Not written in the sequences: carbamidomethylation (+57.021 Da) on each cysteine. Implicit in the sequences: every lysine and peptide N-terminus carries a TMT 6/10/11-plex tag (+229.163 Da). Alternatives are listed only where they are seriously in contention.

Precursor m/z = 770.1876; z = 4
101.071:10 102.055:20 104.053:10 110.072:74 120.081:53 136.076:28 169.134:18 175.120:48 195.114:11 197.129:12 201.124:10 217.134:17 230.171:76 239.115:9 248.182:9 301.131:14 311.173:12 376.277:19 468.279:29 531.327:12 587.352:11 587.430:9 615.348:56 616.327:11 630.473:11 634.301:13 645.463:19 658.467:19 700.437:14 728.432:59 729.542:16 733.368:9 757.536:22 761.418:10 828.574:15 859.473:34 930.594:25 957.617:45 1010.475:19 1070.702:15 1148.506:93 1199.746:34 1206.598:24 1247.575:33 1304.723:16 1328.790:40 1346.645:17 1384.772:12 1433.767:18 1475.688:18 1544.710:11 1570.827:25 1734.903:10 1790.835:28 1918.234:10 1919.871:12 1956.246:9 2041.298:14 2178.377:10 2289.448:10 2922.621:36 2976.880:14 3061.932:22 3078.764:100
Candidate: KAVAEIEEMCNILKTEGVTVR
Confidence: very strong
Also possible: none found
Calculated monoisotopic mass: 3076.7233 Da | Precursor mass error: -0.7 ppm | Bond coverage: 11 of 20 | Species: Homo sapiens | Precursor neutral mass: 3076.721 Da | Residues whose order the peaks leave open: M9-K14, T15-E16, G17-V20
Annotated peaks: imm(E) = 102.055 | imm(M) = 104.053 | y(1) = 175.120 | tag ion = 230.171 | y(5) = 531.327 | b(1) = 587.430 | a(2) = 630.473 | b(2) = 658.467 | a(3) = 729.542 | b(3) = 757.536 | y(7) = 761.418 | b(4) = 828.574 | b(5) = 957.617 | b(6) = 1070.702 | b(7) = 1199.746 | b(8) = 1328.790

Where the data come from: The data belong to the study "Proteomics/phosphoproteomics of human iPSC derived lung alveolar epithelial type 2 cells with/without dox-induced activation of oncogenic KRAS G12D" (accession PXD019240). Species: Homo sapiens. The sample: strain: iPSC line with NKX2-1 GFP and SFTPC tdTomato reporters; material: iPSC-derived alveolar epithelial type 2 cells; genotype: doxycycline-inducible KRAS G12D in AAVS1; extract: whole proteome; tmt mix: doxycycline vs vehicle. The sample was digested using trypsin. Data acquired on Q Exactive HF-X. The peak lists were processed by MaxQuant, which moves fragments of known charge to their 1+ m/z.